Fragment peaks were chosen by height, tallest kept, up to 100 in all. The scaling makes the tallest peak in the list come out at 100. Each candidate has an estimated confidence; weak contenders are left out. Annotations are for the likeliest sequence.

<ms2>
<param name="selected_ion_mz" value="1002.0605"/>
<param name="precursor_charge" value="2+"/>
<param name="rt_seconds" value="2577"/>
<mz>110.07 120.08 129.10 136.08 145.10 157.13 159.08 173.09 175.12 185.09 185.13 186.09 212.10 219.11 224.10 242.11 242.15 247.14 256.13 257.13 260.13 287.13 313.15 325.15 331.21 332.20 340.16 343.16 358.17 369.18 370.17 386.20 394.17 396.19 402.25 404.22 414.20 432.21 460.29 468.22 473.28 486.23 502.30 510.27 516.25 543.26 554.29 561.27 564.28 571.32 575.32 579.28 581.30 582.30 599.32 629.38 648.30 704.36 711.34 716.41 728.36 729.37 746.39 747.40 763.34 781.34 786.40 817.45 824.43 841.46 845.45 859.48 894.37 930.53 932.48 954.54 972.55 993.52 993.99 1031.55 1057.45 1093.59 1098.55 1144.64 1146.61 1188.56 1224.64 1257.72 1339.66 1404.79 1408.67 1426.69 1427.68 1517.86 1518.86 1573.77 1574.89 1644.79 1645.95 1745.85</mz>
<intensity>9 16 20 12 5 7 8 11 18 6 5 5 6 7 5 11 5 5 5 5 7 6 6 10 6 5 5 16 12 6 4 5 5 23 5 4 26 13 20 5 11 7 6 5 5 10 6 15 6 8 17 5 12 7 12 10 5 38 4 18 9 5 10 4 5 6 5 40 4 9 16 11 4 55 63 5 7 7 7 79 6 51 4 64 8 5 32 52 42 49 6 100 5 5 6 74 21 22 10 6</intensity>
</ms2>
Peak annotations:
175.12: y1 +R
331.21: y3 +GV
402.25: y4 +A
473.28: y5 +A
629.38: y7 +GV
716.41: y8 +S
845.45: y9 +E
932.48: y10 +S
1031.55: y11 +V
1144.64: y12 +I
1257.72: y13 +L
1404.79: y14 +F
1517.86: y15 +L
1574.89: y16 +G
1645.95: y17 +A
173.09: b2 +AT
358.17: b4 +GQ
486.23: b6 +AG
599.32: b7 +L
746.39: b8 +F
859.48: b9 +L
972.55: b10 +I
212.10: b3-H2O
340.16: b4-H2O
468.22: b6-H2O
581.30: b7-H2O
582.30: b7-NH3
729.37: b8-NH3
841.46: b9-H2O
954.54: b10-H2O
145.10: a2
571.32: a7
242.15: int(AGL)
257.13: int(GQA)
287.13: int(TGQ)
120.08: immonium F
1518.86: y15+i
Peptide: ATGQAGLFLIVSESGVAAGVR
Assignment confidence: high, 99%
Lower-ranked matches: nothing close
Modifications: none
Formula: C88H147N25O28
Theoretical neutral mass: 2002.0847 Da
Mass error: +10.8 ppm
Bonds covered: 16 of 20
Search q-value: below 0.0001
Precursor neutral mass: 2002.106 Da
Residues whose order the peaks leave open: A1-T2, G3-Q4, G15-V16, G19-V20
Probably mixed in: TGTTAFSDMYLIEDATLR (2+, m/z 1002.99): b2 159.08, b3 260.13, b5 432.21, y4 460.29, y5 575.32, b6 579.28, y6 704.36, b8 781.34, y7 817.45, y8 930.53, y9 1093.59, y10 1224.64, y11 1339.66, y12 1426.69, y13 1573.77, y14 1644.79, y15 1745.85

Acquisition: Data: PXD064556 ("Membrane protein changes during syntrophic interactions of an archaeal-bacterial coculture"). Species in the dataset: Nitratidesulfovibrio vulgaris str. Hildenborough and Methanococcus maripaludis S2. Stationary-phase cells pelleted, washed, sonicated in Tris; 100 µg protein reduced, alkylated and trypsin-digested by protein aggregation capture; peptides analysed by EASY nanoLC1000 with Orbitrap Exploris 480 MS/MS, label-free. Recorded for this sample: material: whole cells; medium: CCMA medium, anaerobic, 37 °C; time: stationary phase. Peptides were generated by digestion with trypsin. Mass spectrometer Orbitrap Exploris 480, fragmentation HCD.